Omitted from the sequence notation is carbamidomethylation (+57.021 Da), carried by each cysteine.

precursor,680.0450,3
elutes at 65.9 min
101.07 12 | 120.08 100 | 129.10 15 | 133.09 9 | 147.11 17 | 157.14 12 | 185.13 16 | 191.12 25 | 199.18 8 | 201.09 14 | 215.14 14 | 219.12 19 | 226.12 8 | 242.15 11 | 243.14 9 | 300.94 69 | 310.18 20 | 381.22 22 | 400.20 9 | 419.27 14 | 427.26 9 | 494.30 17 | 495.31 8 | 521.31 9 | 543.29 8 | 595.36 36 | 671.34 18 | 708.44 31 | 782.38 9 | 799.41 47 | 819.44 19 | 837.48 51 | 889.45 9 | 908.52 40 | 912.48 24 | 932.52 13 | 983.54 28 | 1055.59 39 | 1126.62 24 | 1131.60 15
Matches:
* DKDALQAGLAFAELTLAYK, probability 0.99
Order taken from the database: D1-L5, A7-G8
Ions assigned: imm F = 120.08; y7 = 837.48; b8 = 799.41; y8 = 908.52; y9 = 1055.59; y5 = 595.36; y6 = 708.44; int. AF-CO = 191.12; y10 = 1126.62; b9 = 912.48; y3 = 381.22; y2 = 310.18; int. AF = 219.12; b6 = 671.34; y1 = 147.11; y4 = 494.30; int. AL = 185.13; y1-H2O = 129.10; int. AE = 201.09; int. LT = 215.14; imm Q = 101.07; int. AL-CO = 157.14; int. LQ = 242.15; b8^2 = 400.20; b8-NH3 = 782.38; int. EL = 243.14; b5 = 543.29; b2-H2O = 226.12

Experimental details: Sample conditions: material: bacterial cells; medium: meat simulation medium; time: exponential growth phase. Proteins were proteolysed with trypsin. The spectra come from Q Exactive HF-X, and fragmentation was by HCD.